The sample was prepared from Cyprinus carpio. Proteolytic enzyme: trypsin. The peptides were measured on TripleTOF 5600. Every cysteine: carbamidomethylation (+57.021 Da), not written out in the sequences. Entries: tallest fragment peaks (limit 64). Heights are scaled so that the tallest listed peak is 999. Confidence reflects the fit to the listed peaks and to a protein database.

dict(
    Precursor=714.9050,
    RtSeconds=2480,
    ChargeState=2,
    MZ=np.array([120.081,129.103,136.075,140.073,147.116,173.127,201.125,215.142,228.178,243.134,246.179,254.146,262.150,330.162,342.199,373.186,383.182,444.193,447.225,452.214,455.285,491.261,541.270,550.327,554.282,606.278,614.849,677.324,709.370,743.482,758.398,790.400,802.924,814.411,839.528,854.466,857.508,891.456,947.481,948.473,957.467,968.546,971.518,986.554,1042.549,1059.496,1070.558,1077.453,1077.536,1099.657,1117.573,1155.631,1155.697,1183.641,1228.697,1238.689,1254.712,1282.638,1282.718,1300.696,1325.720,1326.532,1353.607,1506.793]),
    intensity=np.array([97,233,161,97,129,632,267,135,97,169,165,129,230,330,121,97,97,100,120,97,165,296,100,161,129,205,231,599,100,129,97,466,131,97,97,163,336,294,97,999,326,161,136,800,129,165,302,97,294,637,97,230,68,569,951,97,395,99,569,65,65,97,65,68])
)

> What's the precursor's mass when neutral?
Applying (m/z − 1.00728) × 2 yields 1427.795 Da.

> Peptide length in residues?
12 amino acid residues.

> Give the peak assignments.
y10 at 1228.697, y8 at 986.554, y9 at 1099.657, a2 at 173.127, b10 at 1183.641, b11 at 1282.718, a11 at 1254.712, y7 at 857.508, b3 at 330.162, b8 at 957.467, b9 at 1070.558, b2 at 201.125, y1-18 at 129.103, y10^2 at 614.849, int. LE at 243.134, y2 at 246.179, y9^2 at 550.327, y8-18 at 968.546, int. LE-28 at 215.142, b5-18 at 554.282, y6 at 743.482

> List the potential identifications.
{"SLELENDRLLVK": "99%"}

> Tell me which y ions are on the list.
y2, y6, y7, y8, y9 and y10.

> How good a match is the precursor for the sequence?
Calc. m/z 714.9065, error -2.1 ppm.